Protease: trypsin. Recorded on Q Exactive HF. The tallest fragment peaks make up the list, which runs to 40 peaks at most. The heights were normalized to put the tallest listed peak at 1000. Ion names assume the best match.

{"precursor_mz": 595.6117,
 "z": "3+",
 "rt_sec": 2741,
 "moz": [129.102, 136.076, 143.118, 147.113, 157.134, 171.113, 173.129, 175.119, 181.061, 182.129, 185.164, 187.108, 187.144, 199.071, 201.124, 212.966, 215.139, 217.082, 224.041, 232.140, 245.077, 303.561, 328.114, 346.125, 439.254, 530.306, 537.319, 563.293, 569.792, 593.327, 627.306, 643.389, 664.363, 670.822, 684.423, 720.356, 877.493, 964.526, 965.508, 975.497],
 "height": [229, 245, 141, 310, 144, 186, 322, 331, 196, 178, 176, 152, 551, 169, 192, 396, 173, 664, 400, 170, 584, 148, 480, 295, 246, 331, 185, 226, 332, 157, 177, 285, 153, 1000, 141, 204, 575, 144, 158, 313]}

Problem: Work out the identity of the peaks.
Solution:
mz,ion
143.118,int. IG-CO
171.113,int. IG
173.129,int. TV-CO
175.119,y1+
187.108,int. VS
201.124,int. TV
217.082,a2+
232.140,y2+
245.077,b2+
328.114,b3-H2O+
346.125,b3+
439.254,y8++
530.306,y5+
569.792,y10++
627.306,y11++
643.389,y6+
670.822,y12++
720.356,y13++
877.493,y8+
964.526,y9+

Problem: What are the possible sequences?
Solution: DETVSDC(pam)SPHIANIGR 0.99

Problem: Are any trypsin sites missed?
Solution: Count: 0.

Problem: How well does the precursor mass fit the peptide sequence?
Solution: The m/z calculates to 595.6126, so the error is -1.5 ppm.